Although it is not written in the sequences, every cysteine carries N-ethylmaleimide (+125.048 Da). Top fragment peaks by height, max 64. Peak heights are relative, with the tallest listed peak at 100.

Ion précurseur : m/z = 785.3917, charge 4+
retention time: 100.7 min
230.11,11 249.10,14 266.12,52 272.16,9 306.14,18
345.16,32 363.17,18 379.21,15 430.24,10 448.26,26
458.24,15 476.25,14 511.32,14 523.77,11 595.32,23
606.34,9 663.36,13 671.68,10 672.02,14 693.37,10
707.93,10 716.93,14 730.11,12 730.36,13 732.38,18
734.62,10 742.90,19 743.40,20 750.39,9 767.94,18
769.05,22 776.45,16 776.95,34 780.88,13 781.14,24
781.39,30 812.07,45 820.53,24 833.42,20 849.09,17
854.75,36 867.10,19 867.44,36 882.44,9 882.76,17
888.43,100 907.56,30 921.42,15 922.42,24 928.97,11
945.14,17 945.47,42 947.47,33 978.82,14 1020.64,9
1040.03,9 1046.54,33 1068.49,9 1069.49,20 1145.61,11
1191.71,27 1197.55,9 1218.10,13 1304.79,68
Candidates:
1. GFTGITQEYERPQM(+15.99)PELVVNTHGYTVR (secure, 99%)
Modifications: oxidation on M14
Formula: C138H212N38O44S
Calculated mass: 3137.5240 Da
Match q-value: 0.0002
Precursor neutral mass: 3137.538 Da
Order not fixed by the main ion series: G1-F2, Y9-E10, P12-M14, P15-L17, G23-R27
Assignments: internal-TQ at 230.11 | internal-TGI at 272.16 | b3 at 306.14 | b4-H2O at 345.16 | b4 at 363.17 | a5 at 448.26 | b5-H2O at 458.24 | b5 at 476.25 | y9^2+ at 523.77 | y5 at 595.32 | y17^3+ at 671.68 | y17^3+ isotope at 672.02 | y6 at 732.38 | y13^2+ at 742.90 | y13^2+ isotope at 743.40 | y19^3+ at 769.05 | prec-H2O^4+ at 780.88 | prec-NH3^4+ at 781.14 | prec-NH3^4+ isotope at 781.39 | y20^3+ at 812.07 | y7 at 833.42 | y21^3+ at 854.75 | y22^3+ at 888.43 | y16^2+ at 928.97 | y24^3+ at 945.14 | y24^3+ isotope at 945.47 | y8 at 947.47 | y25^3+ at 978.82 | y9 at 1046.54 | y10 at 1145.61

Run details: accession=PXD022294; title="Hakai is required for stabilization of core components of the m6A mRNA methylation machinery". Source organism: Drosophila melanogaster. Digestion protease: trypsin. The fragmentation method was HCD, and the measurements were made on Q Exactive Plus.